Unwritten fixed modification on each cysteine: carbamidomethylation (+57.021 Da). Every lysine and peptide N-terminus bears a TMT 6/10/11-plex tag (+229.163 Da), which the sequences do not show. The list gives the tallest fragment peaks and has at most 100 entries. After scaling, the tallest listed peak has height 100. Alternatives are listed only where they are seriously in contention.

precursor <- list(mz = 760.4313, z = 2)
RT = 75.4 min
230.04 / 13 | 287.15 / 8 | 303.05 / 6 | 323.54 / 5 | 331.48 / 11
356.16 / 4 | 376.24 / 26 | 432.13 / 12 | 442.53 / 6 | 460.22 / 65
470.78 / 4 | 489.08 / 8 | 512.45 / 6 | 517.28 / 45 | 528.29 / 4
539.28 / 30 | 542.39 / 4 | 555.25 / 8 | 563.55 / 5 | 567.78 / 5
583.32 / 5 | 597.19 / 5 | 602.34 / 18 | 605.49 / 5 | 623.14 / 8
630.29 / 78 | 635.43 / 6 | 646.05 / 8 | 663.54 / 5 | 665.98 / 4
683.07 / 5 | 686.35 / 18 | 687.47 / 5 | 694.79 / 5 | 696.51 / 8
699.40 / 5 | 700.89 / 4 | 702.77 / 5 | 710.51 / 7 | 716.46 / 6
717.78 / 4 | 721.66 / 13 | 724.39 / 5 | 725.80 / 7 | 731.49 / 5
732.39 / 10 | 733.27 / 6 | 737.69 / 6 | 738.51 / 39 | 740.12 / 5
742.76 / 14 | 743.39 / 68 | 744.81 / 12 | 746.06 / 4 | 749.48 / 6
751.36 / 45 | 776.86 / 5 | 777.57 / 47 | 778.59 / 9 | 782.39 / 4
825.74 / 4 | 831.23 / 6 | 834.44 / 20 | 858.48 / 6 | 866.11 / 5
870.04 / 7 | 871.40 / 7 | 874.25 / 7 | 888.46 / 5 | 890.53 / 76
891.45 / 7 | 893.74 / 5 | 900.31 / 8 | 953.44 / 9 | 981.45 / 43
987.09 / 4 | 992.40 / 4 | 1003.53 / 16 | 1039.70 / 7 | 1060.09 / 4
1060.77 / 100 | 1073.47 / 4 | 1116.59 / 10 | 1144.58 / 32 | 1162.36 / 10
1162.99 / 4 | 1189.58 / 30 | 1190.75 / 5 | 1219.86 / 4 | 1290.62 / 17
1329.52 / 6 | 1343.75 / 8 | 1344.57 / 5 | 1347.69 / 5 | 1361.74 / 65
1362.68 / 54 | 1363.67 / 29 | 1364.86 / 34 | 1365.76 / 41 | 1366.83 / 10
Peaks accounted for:
y1	376.24
a2	432.13
b2	460.22
b3	517.28
y2	539.28
a4	602.34
b4	630.29
y3	686.35
y3 isotope	687.47
y4	743.39
precursor-H2O 2+	751.36
b6	834.44
y5	890.53
y5 isotope	891.45
b7	981.45
y6	1003.53
y7	1060.77
a8	1116.59
b8	1144.58
y8	1189.58
y8 isotope	1190.75
Peptide candidates:
#1 TEGLFGFYK: 0.99
Chemical formula: C68[13C]8H112N12[15N]2O18
Monoisotopic mass: 1518.8488 Da
Precursor mass error: -0.5 ppm
Explained intensity: 49%
Protein: Mitochondrial 2-oxodicarboxylate carrier (Slc25a21, Q8BZ09)
Measured neutral mass: 1518.848 Da
Stretches of unproven order: none

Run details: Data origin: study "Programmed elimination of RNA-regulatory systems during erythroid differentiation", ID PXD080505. Organisms in this study: Homo sapiens and Mus musculus. Sorted reticulocytes lysed in urea, reduced/alkylated, chloroform-methanol precipitated, Trypsin/LysC digested, TMT labeled, pooled, basic pH reversed-phase fractionated (12 fractions), nanoLC on Accucore C18, Orbitrap Lumos/Ascend with FAIMS in SPS-MS3 mode. Sample details: material: sorted blood reticulocytes; method: TMT multiplexed, SPS-MS3 with FAIMS; fraction: BPRP fraction 05. Proteolysis was carried out with trypsin. Fragmentation method: CID. Fragment tolerance: 0.5 m/z.